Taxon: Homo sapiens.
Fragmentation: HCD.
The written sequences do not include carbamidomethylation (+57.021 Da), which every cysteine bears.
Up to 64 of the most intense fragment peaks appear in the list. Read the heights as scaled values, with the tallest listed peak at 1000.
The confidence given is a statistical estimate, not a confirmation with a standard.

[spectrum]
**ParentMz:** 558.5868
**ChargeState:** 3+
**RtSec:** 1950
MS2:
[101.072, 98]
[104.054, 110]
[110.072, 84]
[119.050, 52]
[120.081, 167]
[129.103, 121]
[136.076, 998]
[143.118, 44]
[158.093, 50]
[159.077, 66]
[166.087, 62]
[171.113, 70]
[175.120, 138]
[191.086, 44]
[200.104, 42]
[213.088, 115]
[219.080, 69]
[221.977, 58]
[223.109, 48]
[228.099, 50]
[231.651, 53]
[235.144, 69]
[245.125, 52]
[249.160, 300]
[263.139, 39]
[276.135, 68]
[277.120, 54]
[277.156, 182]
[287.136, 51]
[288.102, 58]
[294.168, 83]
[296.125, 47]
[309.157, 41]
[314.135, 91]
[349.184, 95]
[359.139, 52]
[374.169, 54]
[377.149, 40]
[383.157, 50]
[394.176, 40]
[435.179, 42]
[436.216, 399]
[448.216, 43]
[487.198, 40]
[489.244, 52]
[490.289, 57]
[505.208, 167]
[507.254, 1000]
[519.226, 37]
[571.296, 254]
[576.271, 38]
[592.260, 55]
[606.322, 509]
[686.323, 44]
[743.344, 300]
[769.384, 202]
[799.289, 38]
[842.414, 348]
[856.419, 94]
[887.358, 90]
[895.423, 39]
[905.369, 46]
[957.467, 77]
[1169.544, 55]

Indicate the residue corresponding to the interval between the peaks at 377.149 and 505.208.
Subtraction gives 128.059, which matches the residue mass of glutamine (Q) (128.059).

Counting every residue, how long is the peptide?
Length: 16 residues.

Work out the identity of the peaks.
{"175.12": "y1 +R", "349.18": "y3 +SS", "436.22": "y4 +S", "507.25": "y5 +A", "606.32": "y6 +V", "769.38": "y7 +Y", "856.42": "y8 +S", "957.47": "y9 +T", "1169.54": "y11 +PD", "219.08": "b2 +MS", "377.15": "b4 +SA", "505.21": "b5 +Q", "905.37": "b9", "158.09": "y1-NH3", "245.13": "y2-NH3", "489.24": "y5-H2O", "576.27": "y11-H2O²⁺", "288.10": "b3-H2O", "359.14": "b4-H2O", "487.20": "b5-H2O", "887.36": "b9-H2O", "191.09": "a2", "143.12": "internal VA-CO", "159.08": "internal SA", "171.11": "internal VA", "200.10": "internal AQ", "213.09": "internal PD", "235.14": "internal YV-CO", "263.14": "internal YV", "287.14": "internal SAQ", "296.13": "internal PDT-H2O", "314.14": "internal PDT", "374.17": "internal SSAQ", "101.07": "imm Q", "104.05": "imm M", "136.08": "imm Y"}

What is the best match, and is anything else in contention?
- MSSAQPDTSYVASSSR [near certain, 99%]

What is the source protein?
Telomerase Cajal body protein 1 (WRAP53, Q9BUR4), residues 235 to 250.

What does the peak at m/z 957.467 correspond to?
You are looking at y9 at m/z 957.467, which corresponds to the last 9 residues (TSYVASSSR), charge 1+.

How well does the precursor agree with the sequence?
The m/z calculates to 558.5860, so the error is +1.4 ppm.